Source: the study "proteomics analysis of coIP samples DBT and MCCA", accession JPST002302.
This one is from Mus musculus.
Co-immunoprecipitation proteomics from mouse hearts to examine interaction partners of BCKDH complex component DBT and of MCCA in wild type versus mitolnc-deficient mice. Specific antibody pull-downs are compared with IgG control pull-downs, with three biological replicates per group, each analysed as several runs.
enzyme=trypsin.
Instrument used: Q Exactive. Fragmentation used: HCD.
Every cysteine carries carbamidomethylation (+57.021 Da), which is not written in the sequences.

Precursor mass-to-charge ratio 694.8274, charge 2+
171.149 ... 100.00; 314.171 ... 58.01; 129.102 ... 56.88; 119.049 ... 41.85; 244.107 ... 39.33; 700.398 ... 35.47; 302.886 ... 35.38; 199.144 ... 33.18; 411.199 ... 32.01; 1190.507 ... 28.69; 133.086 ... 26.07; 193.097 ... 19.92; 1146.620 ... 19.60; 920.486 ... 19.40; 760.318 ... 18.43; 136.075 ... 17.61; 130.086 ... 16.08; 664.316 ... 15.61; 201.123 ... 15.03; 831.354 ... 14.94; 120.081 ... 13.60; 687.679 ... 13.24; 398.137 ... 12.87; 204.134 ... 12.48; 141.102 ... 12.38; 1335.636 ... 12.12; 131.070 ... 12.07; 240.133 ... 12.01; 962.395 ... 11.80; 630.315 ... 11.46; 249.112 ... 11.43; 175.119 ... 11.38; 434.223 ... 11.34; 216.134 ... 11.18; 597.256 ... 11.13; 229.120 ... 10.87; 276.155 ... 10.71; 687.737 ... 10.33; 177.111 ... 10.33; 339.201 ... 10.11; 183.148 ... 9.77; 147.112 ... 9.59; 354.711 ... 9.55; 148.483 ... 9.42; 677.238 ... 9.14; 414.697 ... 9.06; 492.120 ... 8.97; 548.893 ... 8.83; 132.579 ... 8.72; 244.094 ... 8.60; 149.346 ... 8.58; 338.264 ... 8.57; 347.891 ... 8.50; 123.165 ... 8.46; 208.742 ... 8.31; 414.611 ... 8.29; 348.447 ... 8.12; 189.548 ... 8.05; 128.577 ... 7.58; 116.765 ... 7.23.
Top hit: VVDLMAYM(diox)ASKE
Probability correct: 0.90
Mods: dioxidation on M8
Chemical formula: C59H97N13O21S2
Calculated mass: 1387.6363 Da
Mass error: +2.8 ppm
Explained intensity: 31%
Neutral mass: 1387.640 Da
Marked peaks:
mz,ion
171.149,a(2)
314.171,b(3)
199.144,b(2)
1190.507,y(10)
760.318,y(6)
136.075,imm Y
831.354,y(7)
398.137,internal AYM(diox)
962.395,y(8)
434.223,y(4)
597.256,y(5)
276.155,y(2)